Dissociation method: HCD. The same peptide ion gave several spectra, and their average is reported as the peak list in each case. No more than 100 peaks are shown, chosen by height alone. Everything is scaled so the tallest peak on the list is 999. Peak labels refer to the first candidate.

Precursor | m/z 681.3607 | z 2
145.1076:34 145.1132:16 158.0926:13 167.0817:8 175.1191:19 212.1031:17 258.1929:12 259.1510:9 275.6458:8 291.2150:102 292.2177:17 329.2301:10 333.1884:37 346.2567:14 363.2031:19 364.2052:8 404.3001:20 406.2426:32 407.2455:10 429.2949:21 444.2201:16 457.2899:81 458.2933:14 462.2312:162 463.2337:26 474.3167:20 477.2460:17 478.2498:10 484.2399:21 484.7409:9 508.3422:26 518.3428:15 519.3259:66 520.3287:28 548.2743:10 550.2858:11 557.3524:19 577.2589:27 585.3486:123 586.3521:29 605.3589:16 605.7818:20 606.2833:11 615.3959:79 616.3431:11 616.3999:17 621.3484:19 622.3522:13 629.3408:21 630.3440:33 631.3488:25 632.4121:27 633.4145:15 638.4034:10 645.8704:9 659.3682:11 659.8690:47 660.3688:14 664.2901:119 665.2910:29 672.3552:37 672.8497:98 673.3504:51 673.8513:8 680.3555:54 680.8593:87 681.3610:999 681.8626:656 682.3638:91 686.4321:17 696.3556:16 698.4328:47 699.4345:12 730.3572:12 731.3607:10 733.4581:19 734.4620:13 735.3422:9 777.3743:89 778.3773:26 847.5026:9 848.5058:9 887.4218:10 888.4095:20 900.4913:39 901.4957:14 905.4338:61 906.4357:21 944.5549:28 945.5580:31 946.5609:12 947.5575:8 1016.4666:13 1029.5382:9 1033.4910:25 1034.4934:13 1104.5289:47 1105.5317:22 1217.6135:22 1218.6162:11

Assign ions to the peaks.
681.3610: precursor++, 681.8626: precursor++ 13C, 462.2312: y4, 585.3486: b4, 664.2901: y6, 672.8497: precursor-NH3++, 682.3638: precursor++ 13C2, 777.3743: y7, 457.2899: b3, 905.4338: y8, 673.3504: precursor-NH3++ 13C, 1104.5289: y10, 698.4328: b5, 900.4913: b7, 333.1884: y3, 672.3552: precursor-H2O++, 145.1076: cleaved tag, 665.2910: y6 13C, 586.3521: b4 13C, 577.2589: y5, 463.2337: y4 13C, 778.3773: y7 13C, 1033.4910: y9, 1105.5317: y10 13C, 906.4357: y8 13C, 429.2949: a3, 888.4095: y8-NH3, 175.1191: y1, 557.3524: a4, 444.2201: y4-H2O, 901.4957: b7 13C, 458.2933: b3 13C, 158.0926: y1-NH3, 1016.4666: y9-NH3, 1034.4934: y9 13C, 699.4345: b5 13C, 258.1929: b1, 329.2301: b2, 887.4218: y8-H2O, 1029.5382: b8, 673.8513: precursor-NH3++ 13C2

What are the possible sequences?
* [iTRAQ4plex]-LAQQISDEASR	99%

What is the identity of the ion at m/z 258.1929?
At m/z 258.1929: b1, corresponding to the first residue (L), charge 1+.

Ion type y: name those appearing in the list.
y1, y3, y4, y5, y6, y7, y8, y9 and y10.

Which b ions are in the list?
b1, b2, b3, b4, b5, b7 and b8.